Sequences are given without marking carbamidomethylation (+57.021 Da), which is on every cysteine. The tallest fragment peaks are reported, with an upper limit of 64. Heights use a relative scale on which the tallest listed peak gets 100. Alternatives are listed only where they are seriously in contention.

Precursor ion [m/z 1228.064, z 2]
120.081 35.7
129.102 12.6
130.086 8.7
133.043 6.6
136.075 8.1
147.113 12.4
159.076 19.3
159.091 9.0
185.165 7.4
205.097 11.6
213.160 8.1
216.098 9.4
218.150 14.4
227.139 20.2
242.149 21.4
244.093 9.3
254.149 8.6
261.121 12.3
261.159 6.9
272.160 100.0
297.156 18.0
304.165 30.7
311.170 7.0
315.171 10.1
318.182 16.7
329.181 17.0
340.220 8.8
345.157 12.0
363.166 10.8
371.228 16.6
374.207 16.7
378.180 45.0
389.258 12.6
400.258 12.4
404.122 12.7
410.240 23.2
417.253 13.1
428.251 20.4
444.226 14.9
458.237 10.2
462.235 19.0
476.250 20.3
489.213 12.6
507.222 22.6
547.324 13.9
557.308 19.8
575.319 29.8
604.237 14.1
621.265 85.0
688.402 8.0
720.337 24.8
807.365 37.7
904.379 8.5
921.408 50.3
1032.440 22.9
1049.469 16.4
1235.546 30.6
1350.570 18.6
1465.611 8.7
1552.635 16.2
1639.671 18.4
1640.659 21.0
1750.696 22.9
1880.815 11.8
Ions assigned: 147.11 is y1 +K | 218.15 is y2 +A | 378.18 is y3 +C | 507.22 is y4 +E | 621.27 is y5 +N | 720.34 is y6 +V | 807.37 is y7 +S | 921.41 is y8 +N | 1049.47 is y9 +Q | 1235.55 is y10 +W | 1350.57 is y11 +D | 1465.61 is y12 +D | 1552.64 is y13 +S | 1639.67 is y14 +S | 1880.82 is y16 +LQ | 159.08 is b2 +SA | 272.16 is b3 +I | 371.23 is b4 +V | 428.25 is b5 +G | 575.32 is b6 +F | 688.40 is b7 +L | 129.10 is y1-H2O | 130.09 is y1-NH3 | 489.21 is y4-H2O | 604.24 is y5-NH3 | 904.38 is y8-NH3 | 1032.44 is y9-NH3 | 1750.70 is y15-NH3 | 254.15 is b3-H2O | 410.24 is b5-H2O | 557.31 is b6-H2O | 400.26 is a5 | 547.32 is a6 | 185.17 is int. IV-CO | 205.10 is int. GF | 213.16 is int. IV | 216.10 is int. QS | 242.15 is int. LQ | 244.09 is int. NE | 261.16 is int. FL | 304.17 is int. VGF | 311.17 is int. LQS-H2O | 318.18 is int. GFL | 329.18 is int. LQS | 404.12 is int. NEC | 476.25 is int. FLQS | 120.08 is Imm-F | 133.04 is Imm-C(cam) | 159.09 is Imm-W
Interpretation: SAIVGFLQSSDDWQNSVNECAK (prob. 99%)
PTMs: only the fixed ones
Molecular formula: C104H159N29O38S
Calculated mass: 2454.1122 Da
Bond coverage: 20 of 21

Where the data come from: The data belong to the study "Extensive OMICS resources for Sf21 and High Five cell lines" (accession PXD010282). Species listed for the study: Spodoptera frugiperda and Trichoplusia ni. Conditions of this sample: strain: Sf21; material: cells; extract: tryptic peptides, high pH reversed-phase prefractionated; method: MaxQuant Andromeda peak list, HCD FTMS. The protease used was trypsin. Processing: isotope clusters collapsed and converted to charge 1; other peaks left as measured.